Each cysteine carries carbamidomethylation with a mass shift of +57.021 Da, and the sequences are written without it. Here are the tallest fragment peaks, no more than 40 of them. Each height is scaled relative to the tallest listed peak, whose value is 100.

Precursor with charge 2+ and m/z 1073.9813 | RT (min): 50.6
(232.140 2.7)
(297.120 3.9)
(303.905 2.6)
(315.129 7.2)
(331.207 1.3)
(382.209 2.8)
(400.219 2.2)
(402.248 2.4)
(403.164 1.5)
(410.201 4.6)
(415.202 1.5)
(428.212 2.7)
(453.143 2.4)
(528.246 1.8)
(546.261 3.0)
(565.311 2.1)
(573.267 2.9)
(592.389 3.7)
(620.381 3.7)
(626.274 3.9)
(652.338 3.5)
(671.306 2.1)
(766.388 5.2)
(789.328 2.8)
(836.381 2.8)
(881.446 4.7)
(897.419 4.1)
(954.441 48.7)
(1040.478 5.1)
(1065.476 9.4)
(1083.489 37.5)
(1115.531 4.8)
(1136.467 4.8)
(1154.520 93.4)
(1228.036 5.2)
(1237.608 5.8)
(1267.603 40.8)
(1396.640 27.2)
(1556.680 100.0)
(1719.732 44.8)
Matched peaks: 232.140 (y2 +GR) | 331.207 (y3 +V) | 402.248 (y4 +A) | 565.311 (y5 +Y) | 652.338 (y6 +S) | 766.388 (y7 +N) | 897.419 (y8 +M) | 954.441 (y9 +G) | 1083.489 (y10 +E) | 1154.520 (y11 +A) | 1267.603 (y12 +I) | 1396.640 (y13 +E) | 1556.680 (y14 +C) | 1719.732 (y15 +Y) | 315.129 (b3 +EAN) | 428.212 (b4 +L) | 297.120 (b3-H2O) | 410.201 (b4-H2O) | 573.267 (b5-H2O) | 400.219 (a4) | 1065.476 (parent-NH3(2+)) | 403.164 (internal-CEI) | 453.143 (internal-YCE)
Candidate: EANLYCEIAEGMNSYAVGR (prob. 99%)
PTMs: only the fixed ones
Formula: C90H139N25O32S2
Calculated mass: 2145.9459 Da
Cleavages seen: 15 of 18
Precursor neutral mass: 2145.948 Da
Order not fixed by the main ion series: E1-N3, G18-R19

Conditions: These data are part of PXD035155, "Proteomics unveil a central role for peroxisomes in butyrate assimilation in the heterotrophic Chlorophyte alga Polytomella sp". The sample material stems from Polytomella sp. SAG 198.80. Conditions of this sample: strain: SAG 198.80; material: cells; medium: HBP medium with butyrate (1 gC/L); time: exponential growth phase. The protease used was trypsin. The measurements were made on Q Exactive HF.